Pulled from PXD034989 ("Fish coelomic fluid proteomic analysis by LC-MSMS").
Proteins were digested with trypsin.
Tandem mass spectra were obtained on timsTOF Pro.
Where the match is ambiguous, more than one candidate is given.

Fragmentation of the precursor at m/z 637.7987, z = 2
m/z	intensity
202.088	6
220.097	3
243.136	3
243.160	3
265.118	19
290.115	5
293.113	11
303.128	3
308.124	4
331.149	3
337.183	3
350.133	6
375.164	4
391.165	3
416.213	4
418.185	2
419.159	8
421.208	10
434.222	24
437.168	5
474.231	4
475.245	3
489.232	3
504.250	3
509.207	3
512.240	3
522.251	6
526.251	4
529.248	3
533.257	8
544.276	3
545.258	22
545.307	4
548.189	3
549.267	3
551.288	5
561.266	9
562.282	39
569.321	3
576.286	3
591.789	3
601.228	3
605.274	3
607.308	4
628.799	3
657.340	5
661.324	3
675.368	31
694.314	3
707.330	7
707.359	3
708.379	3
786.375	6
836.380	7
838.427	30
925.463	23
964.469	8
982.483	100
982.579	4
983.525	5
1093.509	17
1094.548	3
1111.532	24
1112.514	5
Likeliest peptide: YEGSYIQSAEK (0.99)
Precursor error: +0.2 ppm
Cleavages seen: 7 of 10
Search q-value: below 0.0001
Measured neutral mass: 1273.583 Da
Annotation:
m/z 265.118: a2
m/z 290.115: int(GSY-H2O)
m/z 293.113: b2
m/z 308.124: int(GSY)
m/z 350.133: b3
m/z 416.213: y4-H2O
m/z 419.159: b4-H2O
m/z 421.208: int(GSYI)
m/z 434.222: y4
m/z 437.168: b4
m/z 544.276: y5-H2O
m/z 545.258: y5-NH3
m/z 562.282: y5
m/z 628.799: precursor-H2O^2+
m/z 675.368: y6
m/z 838.427: y7
m/z 925.463: y8
m/z 964.469: y9-H2O
m/z 982.483: y9
m/z 1093.509: y10-H2O
m/z 1111.532: y10